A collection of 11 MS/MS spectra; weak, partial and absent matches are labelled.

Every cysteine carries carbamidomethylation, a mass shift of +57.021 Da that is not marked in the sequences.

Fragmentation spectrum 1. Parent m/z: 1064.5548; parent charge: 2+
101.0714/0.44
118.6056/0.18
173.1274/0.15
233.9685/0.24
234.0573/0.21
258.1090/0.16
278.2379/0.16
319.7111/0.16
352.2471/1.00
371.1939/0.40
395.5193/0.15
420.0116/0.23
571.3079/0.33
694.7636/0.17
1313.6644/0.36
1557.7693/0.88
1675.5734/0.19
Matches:
1. LEQLSPFPWEQVADVLEK, probability 60%
Peak assignments: 101.0714 [immonium Q], 371.1939 [b3], 571.3079 [b5], 1313.6644 [y11], 1557.7693 [y13]

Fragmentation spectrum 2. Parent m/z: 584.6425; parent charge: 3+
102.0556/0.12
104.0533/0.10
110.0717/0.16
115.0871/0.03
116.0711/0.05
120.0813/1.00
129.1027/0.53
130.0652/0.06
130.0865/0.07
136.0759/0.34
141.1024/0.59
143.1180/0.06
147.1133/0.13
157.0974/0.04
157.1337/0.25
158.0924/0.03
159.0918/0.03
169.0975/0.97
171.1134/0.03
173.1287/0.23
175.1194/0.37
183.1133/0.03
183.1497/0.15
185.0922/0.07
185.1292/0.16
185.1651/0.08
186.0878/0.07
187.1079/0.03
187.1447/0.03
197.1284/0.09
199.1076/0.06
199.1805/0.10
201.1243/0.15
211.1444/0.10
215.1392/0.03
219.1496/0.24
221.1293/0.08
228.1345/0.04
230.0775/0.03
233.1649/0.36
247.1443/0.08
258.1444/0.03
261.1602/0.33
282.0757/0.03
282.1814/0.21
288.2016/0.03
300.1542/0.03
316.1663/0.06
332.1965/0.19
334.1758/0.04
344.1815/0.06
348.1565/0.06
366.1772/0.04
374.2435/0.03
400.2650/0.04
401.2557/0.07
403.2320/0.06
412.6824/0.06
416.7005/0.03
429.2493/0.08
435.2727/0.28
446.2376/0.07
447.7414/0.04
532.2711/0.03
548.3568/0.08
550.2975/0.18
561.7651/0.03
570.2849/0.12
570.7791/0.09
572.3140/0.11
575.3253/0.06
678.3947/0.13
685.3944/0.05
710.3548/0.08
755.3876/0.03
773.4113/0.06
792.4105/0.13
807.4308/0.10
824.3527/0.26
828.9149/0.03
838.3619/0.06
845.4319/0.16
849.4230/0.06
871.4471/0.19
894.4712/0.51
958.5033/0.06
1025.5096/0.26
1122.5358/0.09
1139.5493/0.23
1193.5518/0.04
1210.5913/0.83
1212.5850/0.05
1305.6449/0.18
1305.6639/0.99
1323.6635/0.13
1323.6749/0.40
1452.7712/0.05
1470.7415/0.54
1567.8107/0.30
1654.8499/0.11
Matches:
1. VFSIPSYLCLGDRPK, probability 98%
Theoretical neutral mass: 1750.9076 Da; Order not fixed by the main ion series: V1-F2, P5-Y7, G11-D12, R13-P14
Peak assignments: 120.0813 [immonium F], 129.1027 [y1-H2O], 130.0865 [y1-NH3], 136.0759 [immonium Y], 147.1133 [y1], 219.1496 [a2], 247.1443 [b2], 316.1663 [b3-H2O], 334.1758 [b3], 348.1565 [PSY internal], 400.2650 [y3], 429.2493 [b4-H2O], 572.3140 [y5], 685.3944 [y6], 845.4319 [y7], 958.5033 [y8], 1305.6639 [y11]
Probable second peptide in the scan: PAIFLANMSEKDFIR, charge 3, m/z 584.64; its peaks: 169.0975 [b2], 175.1194 [y1], 282.1814 [b3], 288.2016 [y2], 435.2727 [y3], 550.2975 [y4], 678.3947 [y5], 807.4308 [y6], 894.4712 [y7], 1025.5096 [y8], 1139.5493 [y9], 1210.5913 [y10], 1323.6749 [y11], 1470.7415 [y12], 1654.8499 [y14]

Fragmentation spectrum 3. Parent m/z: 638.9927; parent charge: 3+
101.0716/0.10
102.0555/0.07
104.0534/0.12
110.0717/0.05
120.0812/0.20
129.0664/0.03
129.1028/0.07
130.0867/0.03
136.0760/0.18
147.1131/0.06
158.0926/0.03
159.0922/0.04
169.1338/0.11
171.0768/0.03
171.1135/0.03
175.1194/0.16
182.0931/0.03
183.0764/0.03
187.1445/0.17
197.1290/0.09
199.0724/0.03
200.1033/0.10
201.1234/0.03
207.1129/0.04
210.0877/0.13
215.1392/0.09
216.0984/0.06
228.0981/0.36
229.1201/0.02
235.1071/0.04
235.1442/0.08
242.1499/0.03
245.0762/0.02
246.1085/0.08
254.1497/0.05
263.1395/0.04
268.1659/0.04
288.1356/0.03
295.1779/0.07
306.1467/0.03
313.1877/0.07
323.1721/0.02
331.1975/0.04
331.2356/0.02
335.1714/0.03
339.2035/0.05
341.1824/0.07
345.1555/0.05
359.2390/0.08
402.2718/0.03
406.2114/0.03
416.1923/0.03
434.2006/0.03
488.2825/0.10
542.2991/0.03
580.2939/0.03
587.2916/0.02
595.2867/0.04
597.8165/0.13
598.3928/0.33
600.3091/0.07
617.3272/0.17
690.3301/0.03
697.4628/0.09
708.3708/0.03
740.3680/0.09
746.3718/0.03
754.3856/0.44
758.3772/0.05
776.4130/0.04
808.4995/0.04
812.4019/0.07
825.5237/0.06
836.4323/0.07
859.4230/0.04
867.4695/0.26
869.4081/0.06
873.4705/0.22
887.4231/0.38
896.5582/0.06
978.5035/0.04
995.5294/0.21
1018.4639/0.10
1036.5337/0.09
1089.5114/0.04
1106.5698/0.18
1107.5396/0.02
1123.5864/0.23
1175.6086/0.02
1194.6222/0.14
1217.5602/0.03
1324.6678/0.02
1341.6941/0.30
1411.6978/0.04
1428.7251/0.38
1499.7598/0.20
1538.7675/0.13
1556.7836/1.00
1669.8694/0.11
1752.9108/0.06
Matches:
1. GSTIGASFAQQLHEEAIR, probability 99%
Theoretical neutral mass: 1913.9595 Da; Order not fixed by the main ion series: G1-T3, A16-I17
Peak assignments: 101.0716 [immonium Q], 102.0555 [immonium E], 110.0717 [immonium H], 120.0812 [immonium F], 129.0664 [GA internal], 158.0926 [y1-NH3], 171.1135 [IG internal], 175.1194 [y1], 187.1445 [TI-CO internal], 197.1290 [TI-H2O internal], 200.1033 [AQ internal], 207.1129 [SF-CO internal], 215.1392 [TI internal], 216.0984 [GAS internal], 228.0981 [b3-H2O], 235.1071 [SF internal], 242.1499 [QL internal], 246.1085 [b3], 288.1356 [ASF-H2O internal], 306.1467 [ASF internal], 341.1824 [b4-H2O], 359.2390 [y3], 434.2006 [SFAQ internal], 488.2825 [y4], 597.8165 [y10(2+)], 617.3272 [y5], 754.3856 [y6], 867.4695 [y7], 978.5035 [y8-NH3], 995.5294 [y8], 1106.5698 [y9-NH3], 1123.5864 [y9], 1194.6222 [y10], 1324.6678 [y11-NH3], 1341.6941 [y11], 1411.6978 [y12-NH3], 1428.7251 [y12], 1499.7598 [y13], 1538.7675 [y14-H2O], 1556.7836 [y14], 1669.8694 [y15], 1752.9108 [y16-H2O]

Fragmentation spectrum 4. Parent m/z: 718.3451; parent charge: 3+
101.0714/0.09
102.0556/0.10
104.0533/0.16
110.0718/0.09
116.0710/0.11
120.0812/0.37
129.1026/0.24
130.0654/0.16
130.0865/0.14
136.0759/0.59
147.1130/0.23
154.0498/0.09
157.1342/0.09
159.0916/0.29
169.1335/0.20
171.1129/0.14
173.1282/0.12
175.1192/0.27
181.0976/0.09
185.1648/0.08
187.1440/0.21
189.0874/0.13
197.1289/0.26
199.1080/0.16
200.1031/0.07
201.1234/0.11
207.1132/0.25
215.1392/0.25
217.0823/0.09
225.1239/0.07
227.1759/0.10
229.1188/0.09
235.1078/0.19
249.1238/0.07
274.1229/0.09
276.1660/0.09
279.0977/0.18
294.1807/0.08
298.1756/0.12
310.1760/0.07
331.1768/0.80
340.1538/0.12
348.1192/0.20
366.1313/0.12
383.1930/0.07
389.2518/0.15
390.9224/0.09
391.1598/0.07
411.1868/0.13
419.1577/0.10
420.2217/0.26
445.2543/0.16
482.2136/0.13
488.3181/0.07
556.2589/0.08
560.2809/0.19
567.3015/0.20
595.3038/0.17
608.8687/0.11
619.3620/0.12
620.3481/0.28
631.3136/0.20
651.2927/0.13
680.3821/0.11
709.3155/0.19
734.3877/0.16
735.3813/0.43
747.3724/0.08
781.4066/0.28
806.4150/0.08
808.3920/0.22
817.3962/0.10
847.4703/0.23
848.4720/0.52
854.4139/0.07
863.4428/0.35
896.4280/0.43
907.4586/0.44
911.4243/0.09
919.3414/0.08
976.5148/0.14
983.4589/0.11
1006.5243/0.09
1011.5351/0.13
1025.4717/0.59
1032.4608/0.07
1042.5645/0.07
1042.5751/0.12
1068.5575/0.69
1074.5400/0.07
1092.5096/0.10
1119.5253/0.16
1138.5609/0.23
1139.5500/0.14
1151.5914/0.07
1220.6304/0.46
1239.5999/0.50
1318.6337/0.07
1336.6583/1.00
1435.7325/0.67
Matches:
1. SFVESNGTVLSTNWADVGNR, probability 90%
Theoretical neutral mass: 2152.0185 Da; Order not fixed by the main ion series: S1-F2, V3-L10, S11-N13, V17-N19
Peak assignments: 102.0556 [immonium E], 120.0812 [immonium F], 159.0916 [immonium W], 175.1192 [y1], 207.1132 [a2], 235.1078 [b2], 445.2543 [y4], 560.2809 [y5], 631.3136 [y6], 817.3962 [y7], 1119.5253 [y10], 1318.6337 [b13-H2O], 1336.6583 [b13]

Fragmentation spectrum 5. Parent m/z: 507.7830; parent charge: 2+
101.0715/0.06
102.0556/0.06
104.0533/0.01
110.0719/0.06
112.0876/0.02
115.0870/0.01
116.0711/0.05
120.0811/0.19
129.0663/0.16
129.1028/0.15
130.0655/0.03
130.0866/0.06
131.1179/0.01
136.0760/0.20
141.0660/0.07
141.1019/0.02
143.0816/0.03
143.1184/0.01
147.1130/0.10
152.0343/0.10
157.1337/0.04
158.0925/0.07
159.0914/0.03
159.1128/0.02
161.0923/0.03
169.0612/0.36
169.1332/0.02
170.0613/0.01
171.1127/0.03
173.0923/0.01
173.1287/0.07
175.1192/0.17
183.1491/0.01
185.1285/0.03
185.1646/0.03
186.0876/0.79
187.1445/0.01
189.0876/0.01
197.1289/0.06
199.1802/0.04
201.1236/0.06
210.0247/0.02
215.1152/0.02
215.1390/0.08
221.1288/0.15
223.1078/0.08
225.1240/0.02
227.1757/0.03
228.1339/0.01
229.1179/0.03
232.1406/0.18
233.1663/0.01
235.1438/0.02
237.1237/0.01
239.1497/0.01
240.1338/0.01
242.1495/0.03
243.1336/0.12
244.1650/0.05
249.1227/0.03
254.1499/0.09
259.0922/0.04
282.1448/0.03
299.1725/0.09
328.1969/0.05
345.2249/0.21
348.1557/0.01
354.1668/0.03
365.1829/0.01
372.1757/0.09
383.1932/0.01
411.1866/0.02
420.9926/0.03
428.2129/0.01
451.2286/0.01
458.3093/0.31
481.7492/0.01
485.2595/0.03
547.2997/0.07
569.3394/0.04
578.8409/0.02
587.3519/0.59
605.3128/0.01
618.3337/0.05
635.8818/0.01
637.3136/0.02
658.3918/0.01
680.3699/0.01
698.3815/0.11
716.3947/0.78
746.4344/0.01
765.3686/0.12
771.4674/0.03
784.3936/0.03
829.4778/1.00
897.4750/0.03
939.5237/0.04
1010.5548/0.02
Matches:
1. GQLEEILGR, probability 99%
Theoretical neutral mass: 1013.5506 Da; Order not fixed by the main ion series: G1-Q2
Peak assignments: 101.0715 [immonium Q], 102.0556 [immonium E], 112.0876 [immonium R-NH3], 143.1184 [LG-CO internal], 158.0925 [a2], 169.0612 [b2-NH3], 171.1127 [LG internal], 175.1192 [y1], 186.0876 [b2], 199.1802 [IL-CO internal], 215.1152 [y2-NH3], 215.1390 [LE-CO internal], 225.1240 [LE-H2O internal], 227.1757 [IL internal], 232.1406 [y2], 242.1495 [QL internal], 243.1336 [LE internal], 259.0922 [EE internal], 282.1448 [b3-NH3], 299.1725 [b3], 328.1969 [y3-NH3], 345.2249 [y3], 354.1668 [LEE-H2O internal], 372.1757 [LEE internal], 411.1866 [b4-NH3], 428.2129 [b4], 458.3093 [y4], 485.2595 [LEEI internal], 569.3394 [y5-H2O], 587.3519 [y5], 698.3815 [y6-H2O], 716.3947 [y6], 829.4778 [y7], 939.5237 [y8-H2O]

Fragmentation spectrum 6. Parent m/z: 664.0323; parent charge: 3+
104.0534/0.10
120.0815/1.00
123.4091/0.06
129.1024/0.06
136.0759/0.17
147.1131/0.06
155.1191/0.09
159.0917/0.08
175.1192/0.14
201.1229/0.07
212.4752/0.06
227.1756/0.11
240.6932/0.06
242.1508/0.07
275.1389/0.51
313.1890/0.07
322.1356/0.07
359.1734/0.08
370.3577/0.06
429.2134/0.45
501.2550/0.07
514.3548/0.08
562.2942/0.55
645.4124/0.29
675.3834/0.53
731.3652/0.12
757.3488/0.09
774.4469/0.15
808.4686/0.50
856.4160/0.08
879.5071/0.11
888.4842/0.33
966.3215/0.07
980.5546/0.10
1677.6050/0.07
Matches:
1. LLMEFAVNAINVLSSNVR, probability 90%
Theoretical neutral mass: 1989.0717 Da; Order not fixed by the main ion series: M3-I10, S14-V17
Peak assignments: 104.0534 [immonium M], 120.0815 [immonium F], 175.1192 [y1], 201.1229 [LS internal], 227.1756 [b2], 562.2942 [y5], 675.3834 [y6], 774.4469 [y7], 888.4842 [y8]

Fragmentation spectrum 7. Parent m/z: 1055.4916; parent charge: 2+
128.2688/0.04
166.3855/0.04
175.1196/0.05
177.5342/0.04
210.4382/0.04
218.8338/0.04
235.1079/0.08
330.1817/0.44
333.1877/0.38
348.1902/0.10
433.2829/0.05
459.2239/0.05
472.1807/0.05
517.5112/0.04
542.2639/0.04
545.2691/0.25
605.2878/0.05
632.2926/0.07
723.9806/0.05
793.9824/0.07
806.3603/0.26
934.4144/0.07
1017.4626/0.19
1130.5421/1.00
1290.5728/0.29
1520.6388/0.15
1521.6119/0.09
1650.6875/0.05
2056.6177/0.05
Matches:
1. FSIIETECPVQSSSPDGTR, probability 99%
Theoretical neutral mass: 2108.9684 Da; Order not fixed by the main ion series: F1-S2, I4-E5, T6-E7, P9-V10, P15-D16, G17-T18
Peak assignments: 175.1196 [y1], 235.1079 [b2], 330.1817 [b3-H2O], 333.1877 [y3], 348.1902 [b3], 545.2691 [y5], 632.2926 [y6], 806.3603 [y8], 934.4144 [y9], 1130.5421 [y11], 1290.5728 [y12], 1520.6388 [y14]

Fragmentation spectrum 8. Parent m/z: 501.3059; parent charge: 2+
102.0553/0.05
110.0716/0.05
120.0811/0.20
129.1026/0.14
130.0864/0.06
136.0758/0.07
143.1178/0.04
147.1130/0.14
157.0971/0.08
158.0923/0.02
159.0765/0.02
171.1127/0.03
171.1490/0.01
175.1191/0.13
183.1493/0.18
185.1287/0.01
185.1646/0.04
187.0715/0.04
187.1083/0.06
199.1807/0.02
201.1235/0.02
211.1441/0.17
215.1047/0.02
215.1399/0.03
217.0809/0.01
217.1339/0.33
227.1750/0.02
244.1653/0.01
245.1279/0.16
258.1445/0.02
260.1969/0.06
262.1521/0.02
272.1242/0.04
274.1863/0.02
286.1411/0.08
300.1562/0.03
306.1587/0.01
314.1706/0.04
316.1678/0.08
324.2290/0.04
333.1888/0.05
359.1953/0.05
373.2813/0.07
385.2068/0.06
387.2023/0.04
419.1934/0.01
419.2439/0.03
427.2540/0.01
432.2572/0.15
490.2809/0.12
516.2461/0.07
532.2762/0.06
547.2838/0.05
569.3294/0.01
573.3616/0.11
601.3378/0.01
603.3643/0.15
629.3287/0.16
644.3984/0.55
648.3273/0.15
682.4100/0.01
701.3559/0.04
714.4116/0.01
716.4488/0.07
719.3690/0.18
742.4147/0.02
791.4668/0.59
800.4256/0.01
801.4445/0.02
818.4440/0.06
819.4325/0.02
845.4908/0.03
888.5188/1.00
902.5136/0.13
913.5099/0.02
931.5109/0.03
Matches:
1. IPFAAELLK, probability 99%
Theoretical neutral mass: 1000.5957 Da; Order not fixed by the main ion series: A5-E6
Peak assignments: 102.0553 [immonium E], 120.0811 [immonium F], 129.1026 [y1-H2O], 130.0864 [y1-NH3], 147.1130 [y1], 183.1493 [a2], 199.1807 [LL-CO internal], 211.1441 [b2], 217.1339 [PF-CO internal], 227.1750 [LL internal], 245.1279 [PF internal], 260.1969 [y2], 272.1242 [AAE internal], 314.1706 [AEL internal], 316.1678 [PFA internal], 373.2813 [y3], 385.2068 [AAEL internal], 387.2023 [PFAA internal], 419.1934 [FAAE internal], 427.2540 [AELL internal], 516.2461 [PFAAE internal], 573.3616 [y5], 601.3378 [a6], 629.3287 [b6], 644.3984 [y6], 742.4147 [b7], 791.4668 [y7], 888.5188 [y8]

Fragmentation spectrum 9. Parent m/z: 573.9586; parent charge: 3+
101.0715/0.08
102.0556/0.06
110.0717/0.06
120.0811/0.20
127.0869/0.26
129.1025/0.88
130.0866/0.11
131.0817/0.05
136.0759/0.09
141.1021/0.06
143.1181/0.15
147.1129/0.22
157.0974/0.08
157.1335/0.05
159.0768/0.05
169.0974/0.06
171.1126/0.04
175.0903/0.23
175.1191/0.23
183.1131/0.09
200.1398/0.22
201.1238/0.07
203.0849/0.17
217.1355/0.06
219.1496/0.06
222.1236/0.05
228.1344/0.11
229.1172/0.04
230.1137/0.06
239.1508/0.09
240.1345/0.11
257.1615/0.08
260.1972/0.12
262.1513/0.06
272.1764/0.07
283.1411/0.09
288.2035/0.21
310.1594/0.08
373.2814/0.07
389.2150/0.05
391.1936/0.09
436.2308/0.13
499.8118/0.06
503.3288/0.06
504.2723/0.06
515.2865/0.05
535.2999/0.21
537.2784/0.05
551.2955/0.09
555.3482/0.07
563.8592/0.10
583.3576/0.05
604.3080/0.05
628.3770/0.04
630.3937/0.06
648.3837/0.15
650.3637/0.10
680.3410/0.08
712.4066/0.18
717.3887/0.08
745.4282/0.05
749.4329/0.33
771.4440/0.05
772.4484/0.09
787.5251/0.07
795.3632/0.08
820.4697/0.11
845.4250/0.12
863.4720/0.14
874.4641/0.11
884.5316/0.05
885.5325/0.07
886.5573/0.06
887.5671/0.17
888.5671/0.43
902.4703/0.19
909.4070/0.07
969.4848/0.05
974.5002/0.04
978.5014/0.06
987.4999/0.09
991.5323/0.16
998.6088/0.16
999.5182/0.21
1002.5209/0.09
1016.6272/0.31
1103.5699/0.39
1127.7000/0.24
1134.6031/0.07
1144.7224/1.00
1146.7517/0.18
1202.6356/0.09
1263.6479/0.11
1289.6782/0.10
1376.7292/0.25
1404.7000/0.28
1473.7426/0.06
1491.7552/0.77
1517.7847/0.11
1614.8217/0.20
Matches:
1. AIRLEEVNDETQFR, probability 90%
Theoretical neutral mass: 1718.8588 Da; Order not fixed by the main ion series: A1-E5, T11-F13
Peak assignments: 101.0715 [immonium Q], 102.0556 [immonium E], 120.0811 [immonium F], 157.1335 [a2], 175.1191 [y1], 219.1496 [b4-NH3(2+)], 551.2955 [y4], 583.3576 [b5], 680.3410 [y5], 712.4066 [b6], 795.3632 [y6], 909.4070 [y7]

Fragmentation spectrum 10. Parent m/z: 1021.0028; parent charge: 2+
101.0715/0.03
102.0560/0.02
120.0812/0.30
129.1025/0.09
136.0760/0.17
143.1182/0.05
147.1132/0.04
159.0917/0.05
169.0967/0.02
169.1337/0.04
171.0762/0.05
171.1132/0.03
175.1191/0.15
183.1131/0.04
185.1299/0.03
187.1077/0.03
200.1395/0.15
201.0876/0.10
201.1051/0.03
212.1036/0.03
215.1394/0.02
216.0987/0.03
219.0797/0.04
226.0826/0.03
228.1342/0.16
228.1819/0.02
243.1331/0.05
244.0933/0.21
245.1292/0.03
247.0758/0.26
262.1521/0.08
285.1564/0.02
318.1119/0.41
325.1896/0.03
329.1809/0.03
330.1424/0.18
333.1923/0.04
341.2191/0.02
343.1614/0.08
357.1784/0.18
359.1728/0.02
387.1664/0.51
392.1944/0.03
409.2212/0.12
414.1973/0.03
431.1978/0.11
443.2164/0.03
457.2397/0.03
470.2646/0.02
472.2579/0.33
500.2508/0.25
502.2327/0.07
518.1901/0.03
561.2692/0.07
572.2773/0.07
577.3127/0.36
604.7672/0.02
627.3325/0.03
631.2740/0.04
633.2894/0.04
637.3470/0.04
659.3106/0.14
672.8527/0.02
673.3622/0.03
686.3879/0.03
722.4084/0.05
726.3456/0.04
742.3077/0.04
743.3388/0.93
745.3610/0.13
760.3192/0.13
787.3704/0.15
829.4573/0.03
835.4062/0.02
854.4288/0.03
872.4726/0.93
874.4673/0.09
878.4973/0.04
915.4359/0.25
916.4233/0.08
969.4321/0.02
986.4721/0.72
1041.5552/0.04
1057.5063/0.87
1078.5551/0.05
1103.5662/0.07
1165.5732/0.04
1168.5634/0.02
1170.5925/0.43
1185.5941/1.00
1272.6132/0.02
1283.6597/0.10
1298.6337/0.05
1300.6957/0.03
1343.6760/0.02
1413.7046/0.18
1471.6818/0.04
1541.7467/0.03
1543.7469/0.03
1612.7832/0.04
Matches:
1. (pyro)-QAFGINELPSEPPTPFWK, probability 99%
Theoretical neutral mass: 2039.9993 Da; Order not fixed by the main ion series: Q1-F3, N6-E7, P9-E11, P12-T14, P15-F16
Peak assignments: 101.0715 [immonium Q], 102.0560 [immonium E], 120.0812 [immonium F], 129.1025 [y1-H2O], 147.1132 [y1], 159.0917 [immonium W], 285.1564 [GIN internal], 330.1424 [b3], 333.1923 [y2], 357.1784 [INE internal], 359.1728 [a4], 387.1664 [b4], 414.1973 [GINE internal], 470.2646 [INEL internal], 472.2579 [a5], 500.2508 [b5], 577.3127 [y4], 743.3388 [b7], 872.4726 [y7], 1168.5634 [y10-NH3], 1185.5941 [y10], 1543.7469 [b15-H2O]

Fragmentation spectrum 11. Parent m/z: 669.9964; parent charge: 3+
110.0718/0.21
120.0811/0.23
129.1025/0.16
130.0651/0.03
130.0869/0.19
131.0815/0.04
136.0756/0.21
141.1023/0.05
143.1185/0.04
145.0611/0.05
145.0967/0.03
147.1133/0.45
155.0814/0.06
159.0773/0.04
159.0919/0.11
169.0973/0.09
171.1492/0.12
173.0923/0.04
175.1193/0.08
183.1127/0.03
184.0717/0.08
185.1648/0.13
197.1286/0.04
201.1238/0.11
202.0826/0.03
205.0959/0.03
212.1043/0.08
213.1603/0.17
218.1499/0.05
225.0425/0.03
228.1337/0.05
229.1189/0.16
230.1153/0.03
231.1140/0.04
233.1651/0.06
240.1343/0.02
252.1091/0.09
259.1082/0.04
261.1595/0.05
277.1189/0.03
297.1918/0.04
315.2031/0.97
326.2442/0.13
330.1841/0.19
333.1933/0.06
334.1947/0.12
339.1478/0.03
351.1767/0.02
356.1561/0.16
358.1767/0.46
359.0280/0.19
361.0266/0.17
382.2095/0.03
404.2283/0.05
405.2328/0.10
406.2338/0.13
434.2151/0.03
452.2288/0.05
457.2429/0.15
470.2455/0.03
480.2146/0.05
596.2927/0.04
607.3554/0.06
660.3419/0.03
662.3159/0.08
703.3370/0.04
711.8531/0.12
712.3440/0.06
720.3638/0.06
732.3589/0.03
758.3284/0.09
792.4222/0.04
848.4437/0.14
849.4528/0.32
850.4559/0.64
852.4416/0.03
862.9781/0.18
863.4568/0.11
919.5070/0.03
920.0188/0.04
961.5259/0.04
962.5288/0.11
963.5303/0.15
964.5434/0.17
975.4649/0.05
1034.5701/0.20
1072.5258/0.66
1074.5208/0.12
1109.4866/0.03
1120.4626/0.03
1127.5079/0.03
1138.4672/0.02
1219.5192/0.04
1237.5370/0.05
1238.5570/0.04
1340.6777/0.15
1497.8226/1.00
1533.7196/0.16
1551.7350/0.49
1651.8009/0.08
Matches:
1. (pyro)-QFVVEVNHPGWCGTVPAK, probability 99%
Theoretical neutral mass: 2006.9673 Da; Order not fixed by the main ion series: Q1-F2, N7-H8, G10-V15
Peak assignments: 110.0718 [immonium H], 120.0811 [immonium F], 129.1025 [y1-H2O], 130.0869 [y1-NH3], 147.1133 [y1], 159.0919 [immonium W], 201.1238 [y2-NH3], 218.1499 [y2], 231.1140 [a2], 259.1082 [b2], 297.1918 [y3-H2O], 315.2031 [y3], 330.1841 [a3], 351.1767 [VNH internal], 358.1767 [b3], 457.2429 [b4], 596.2927 [y11-H2O(2+)], 662.3159 [y12(2+)], 703.3370 [y13-NH3(2+)], 711.8531 [y13(2+)], 975.4649 [y9], 1072.5258 [y10], 1533.7196 [y14-H2O], 1551.7350 [y14]

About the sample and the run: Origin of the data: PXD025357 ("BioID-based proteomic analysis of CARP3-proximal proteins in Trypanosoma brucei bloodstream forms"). The sample under study is from Trypanosoma brucei. Proteolysis: trypsin. The peptides were measured on Q Exactive. The software merged each recognised isotope cluster into one peak at charge 1.